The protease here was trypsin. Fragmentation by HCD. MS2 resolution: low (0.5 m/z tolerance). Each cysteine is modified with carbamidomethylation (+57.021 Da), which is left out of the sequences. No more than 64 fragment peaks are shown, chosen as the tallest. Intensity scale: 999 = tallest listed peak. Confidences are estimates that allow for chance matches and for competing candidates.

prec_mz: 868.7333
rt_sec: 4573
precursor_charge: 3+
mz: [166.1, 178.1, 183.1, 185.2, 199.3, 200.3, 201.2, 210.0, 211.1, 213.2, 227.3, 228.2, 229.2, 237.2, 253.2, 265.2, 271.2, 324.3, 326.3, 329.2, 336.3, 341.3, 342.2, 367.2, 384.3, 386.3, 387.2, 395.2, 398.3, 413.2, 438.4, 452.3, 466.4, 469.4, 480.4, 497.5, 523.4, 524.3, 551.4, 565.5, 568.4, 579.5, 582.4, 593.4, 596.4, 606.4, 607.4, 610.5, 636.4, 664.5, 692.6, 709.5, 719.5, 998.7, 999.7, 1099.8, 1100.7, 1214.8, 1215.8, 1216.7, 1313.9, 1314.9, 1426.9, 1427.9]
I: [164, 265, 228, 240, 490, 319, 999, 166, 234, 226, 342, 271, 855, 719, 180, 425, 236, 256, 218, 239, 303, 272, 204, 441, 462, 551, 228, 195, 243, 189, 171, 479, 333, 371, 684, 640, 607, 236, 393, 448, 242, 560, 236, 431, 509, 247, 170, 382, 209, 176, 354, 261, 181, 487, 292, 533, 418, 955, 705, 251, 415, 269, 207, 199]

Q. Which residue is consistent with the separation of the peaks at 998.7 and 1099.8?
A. The gap equals 101.1 and corresponds to threonine (T), which has a residue mass of 101.0.

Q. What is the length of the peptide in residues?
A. 25 residues long.

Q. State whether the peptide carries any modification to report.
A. None.

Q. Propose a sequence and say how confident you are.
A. EVIACSDGCDALVDTGASFIHGPGR (99%)

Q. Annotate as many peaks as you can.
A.
  201.2 a2
  1214.8 y12
  229.2 b2
  523.4 y5
  386.3 y4
  1099.8 y11
  998.7 y10
  1100.7 y11 isotope
  1313.9 y13
  999.7 y10 isotope
  1314.9 y13 isotope
  324.3 b3-18
  329.2 y3
  524.3 y5 isotope
  211.1 b2-18
  636.4 y6
  1426.9 y14
  1427.9 y14 isotope
  395.2 b4-18
  413.2 b4

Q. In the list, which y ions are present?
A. y3, y4, y5, y6, y10, y11, y12, y13 and y14.